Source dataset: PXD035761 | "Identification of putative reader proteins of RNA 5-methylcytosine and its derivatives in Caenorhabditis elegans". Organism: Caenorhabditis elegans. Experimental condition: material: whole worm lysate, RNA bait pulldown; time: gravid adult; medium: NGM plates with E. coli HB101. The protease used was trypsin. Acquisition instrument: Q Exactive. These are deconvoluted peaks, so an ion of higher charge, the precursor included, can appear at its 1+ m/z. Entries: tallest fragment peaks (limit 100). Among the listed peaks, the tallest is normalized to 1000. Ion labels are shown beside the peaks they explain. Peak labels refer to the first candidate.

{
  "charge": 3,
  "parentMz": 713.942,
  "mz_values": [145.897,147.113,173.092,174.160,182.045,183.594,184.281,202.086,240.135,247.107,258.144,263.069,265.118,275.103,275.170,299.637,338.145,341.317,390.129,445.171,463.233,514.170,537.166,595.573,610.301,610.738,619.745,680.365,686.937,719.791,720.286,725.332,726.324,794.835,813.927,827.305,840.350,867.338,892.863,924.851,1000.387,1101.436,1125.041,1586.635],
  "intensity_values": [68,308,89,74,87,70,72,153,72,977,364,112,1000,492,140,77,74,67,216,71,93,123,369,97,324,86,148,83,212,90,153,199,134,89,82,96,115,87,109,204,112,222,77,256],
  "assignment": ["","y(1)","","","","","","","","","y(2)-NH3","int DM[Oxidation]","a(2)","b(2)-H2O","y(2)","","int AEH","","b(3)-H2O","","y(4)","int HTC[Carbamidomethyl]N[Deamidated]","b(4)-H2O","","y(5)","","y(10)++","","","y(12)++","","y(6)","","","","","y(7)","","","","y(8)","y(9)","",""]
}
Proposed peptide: EYDM[Oxidation]FAEHTC[Carbamidomethyl]N[Deamidated]DFGMQK
Conf.: near certain, 98%
Mods: oxidation on M4, carbamidomethylation on C10 and deamidation on N11; Formula: C90H126N22O33S3; Explained intensity: 55%; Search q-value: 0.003; Protein's organism: Caenorhabditis elegans